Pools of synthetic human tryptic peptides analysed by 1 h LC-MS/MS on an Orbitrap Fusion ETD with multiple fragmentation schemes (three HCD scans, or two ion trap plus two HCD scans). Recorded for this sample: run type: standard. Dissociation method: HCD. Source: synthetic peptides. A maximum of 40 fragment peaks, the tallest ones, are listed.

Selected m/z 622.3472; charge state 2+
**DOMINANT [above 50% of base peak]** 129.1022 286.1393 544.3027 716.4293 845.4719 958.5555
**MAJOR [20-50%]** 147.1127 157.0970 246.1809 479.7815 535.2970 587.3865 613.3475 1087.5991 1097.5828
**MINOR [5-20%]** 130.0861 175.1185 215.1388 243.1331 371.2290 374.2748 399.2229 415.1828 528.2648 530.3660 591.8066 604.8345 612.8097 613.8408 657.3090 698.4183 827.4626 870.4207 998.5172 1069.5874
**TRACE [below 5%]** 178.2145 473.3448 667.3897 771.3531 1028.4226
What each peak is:
  147.11 y1 +K
  246.18 y2 +V
  374.27 y3 +K
  473.34 y4 +V
  530.37 y5 +G
  587.39 y6 +G
  716.43 y7 +E
  845.47 y8 +E
  958.56 y9 +I
  479.78 y9++
  1087.60 y10 +E
  544.30 y10++
  157.10 b2 +GV
  286.14 b3 +E
  399.22 b4 +I
  528.26 b5 +E
  657.31 b6 +E
  771.35 b8 +GG
  870.42 b9 +V
  998.52 b10 +K
  1097.58 b11 +V
  130.09 y1-NH3
  698.42 y7-H2O
  827.46 y8-H2O
  1069.59 y10-H2O
  535.30 y10-H2O++
  129.10 a2
  371.23 a4
  613.35 parent-H2O++
  215.14 int EI-CO
  243.13 int EI
Leading candidate: GVEIEEGGVKVK
Estimated confidence: very strong
Runners-up: none in contention
PTMs: none
Chemical formula: C54H94N14O19
Cleavages seen: 10 of 11
Neutral mass: 1242.680 Da
Residues the ladder does not order: G1-V2